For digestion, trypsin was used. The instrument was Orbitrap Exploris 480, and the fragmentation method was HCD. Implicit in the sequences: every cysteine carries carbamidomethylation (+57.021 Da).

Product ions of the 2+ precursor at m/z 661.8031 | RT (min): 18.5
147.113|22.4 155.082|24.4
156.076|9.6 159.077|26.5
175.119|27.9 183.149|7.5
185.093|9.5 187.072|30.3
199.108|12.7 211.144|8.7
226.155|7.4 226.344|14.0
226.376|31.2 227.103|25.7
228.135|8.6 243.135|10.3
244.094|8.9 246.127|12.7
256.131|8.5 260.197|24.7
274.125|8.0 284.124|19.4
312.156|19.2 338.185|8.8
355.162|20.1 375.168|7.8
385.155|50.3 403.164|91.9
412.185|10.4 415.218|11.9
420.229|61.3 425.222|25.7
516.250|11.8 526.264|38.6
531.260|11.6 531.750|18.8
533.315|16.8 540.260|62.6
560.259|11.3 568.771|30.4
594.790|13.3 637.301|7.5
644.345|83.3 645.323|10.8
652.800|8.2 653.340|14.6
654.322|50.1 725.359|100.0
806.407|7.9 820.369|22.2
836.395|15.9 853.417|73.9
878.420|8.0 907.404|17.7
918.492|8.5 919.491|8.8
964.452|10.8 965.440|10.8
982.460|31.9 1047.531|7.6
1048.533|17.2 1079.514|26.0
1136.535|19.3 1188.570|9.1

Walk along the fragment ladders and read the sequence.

Precursor neutral mass is 1321.592 Da (m/z 661.8031, charge state 2+).

y ions: C-terminus first, starting mass water plus a proton (19.018):
y1 175.119: +156.101 = R
y2 338.185: +163.066 = Y
y4 526.264: +188.079 = a gap (could be G + M, or S + T, in either order)
y5 654.322: +128.058 = Q
y6 725.359: +71.037 = A
y7 853.417: +128.058 = Q
y8 982.460: +129.043 = E
y9 1079.514: +97.054 = P
y10 1136.535: +57.021 = G
End of the y ladder to MH+: 186.06 = a gap (could be W, or A + D, or E + G, in either order)

Start at 1.007 (a proton) and follow the b series from the N-terminus:
b? 187.072: +186.065 = a gap (could be W, or A + D, or E + G, in either order)
b? 244.094: +57.022 = G

From these steps alone: [gap 186.065]GPEQAQ[gap 188.079]YR.

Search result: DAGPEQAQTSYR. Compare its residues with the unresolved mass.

The gap of 186.065 is DA, calculated 186.064.
The gap of 188.079 is TS, calculated 188.080.
The peptide's calculated mass is 1321.590 Da.

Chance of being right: 99%
Labelled peaks: 725.359 [y6] | 853.417 [y7] | 540.260 [y9++] | 654.322 [y5] | 526.264 [y4] | 982.460 [y8] | 568.771 [y10++] | 187.072 [b2] | 175.119 [y1] | 159.077 [a2] | 1079.514 [y9] | 227.103 [internal-PE] | 155.082 [internal-GP] | 355.162 [internal-PEQ] | 284.124 [internal-GPE] | 1136.535 [y10] | 531.750 [y9-NH3++] | 836.395 [y7-NH3] | 199.108 [internal-PE-CO] | 531.260 [y9-H2O++] | 560.259 [y10-NH3++] | 965.440 [y8-NH3] | 964.452 [y8-H2O] | 412.185 [internal-GPEQ] | 244.094 [b3] | 338.185 [y2] | 652.800 [prec-H2O++] | 637.301 [y5-NH3]